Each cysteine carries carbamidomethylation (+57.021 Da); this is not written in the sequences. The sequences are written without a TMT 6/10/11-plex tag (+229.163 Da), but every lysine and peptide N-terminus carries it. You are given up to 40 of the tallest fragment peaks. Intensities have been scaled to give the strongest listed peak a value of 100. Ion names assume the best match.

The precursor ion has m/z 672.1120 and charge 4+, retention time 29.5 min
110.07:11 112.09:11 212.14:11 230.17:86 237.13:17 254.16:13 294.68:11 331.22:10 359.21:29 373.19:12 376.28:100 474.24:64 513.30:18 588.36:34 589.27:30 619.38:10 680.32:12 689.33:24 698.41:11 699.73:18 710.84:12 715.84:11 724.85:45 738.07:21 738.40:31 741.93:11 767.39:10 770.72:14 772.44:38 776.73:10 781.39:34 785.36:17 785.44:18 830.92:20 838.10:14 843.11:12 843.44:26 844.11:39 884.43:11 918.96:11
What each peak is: {"y1": 376.28, "y3": 588.36, "y3++": 294.68, "y5": 772.44, "y7++": 513.30, "y9++": 619.38, "y11++": 698.41, "y12++": 741.93, "y13++": 785.44, "y18+++": 699.73, "y19+++": 738.07, "b1": 359.21, "b2": 474.24, "b3": 589.27, "b4++": 373.19, "b11++": 689.33, "b12++": 724.85, "b13++": 781.39, "b14++": 830.92, "b20+++": 770.72, "b5-NH3": 785.36, "b6-NH3": 884.43, "b11-H2O++": 680.32, "b12-H2O++": 715.84, "a1": 331.22, "PR internal": 254.16, "R-NH3 immonium": 112.09, "intact tag": 230.17, "y19+++ 13C": 738.40}
Peptide candidates:
- EDDRGVSQSSSALVPRPSPN[Deamidated]K, 98%
Modifications: deamidation on N20 | Elemental formula: C107[13C]8H191N31[15N]2O40 | Precursor mass error: +2.0 ppm | Explained intensity: 81% | Backbone bonds with an ion: 14 of 20 | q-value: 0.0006 | Protein: Junctophilin-1 (Jph1, Q9ET80) | Residues the ladder does not order: G5-Q8, P15-R16, P17-S18, P19-N20

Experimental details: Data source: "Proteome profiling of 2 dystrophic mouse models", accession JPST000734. Species sampled: Mus musculus. Recorded for this sample: strain: C57BL/6 background; material: tibialis anterior muscle; health: mixed: healthy and Duchenne muscular dystrophy models; time: 80 weeks of age; multiplexed genotypes: wild type, mdx, mdx52 (3 mice each); fraction: IEF fraction 54. Protease for the digest: trypsin. The fragmentation method was HCD, and the measurements were made on Q Exactive.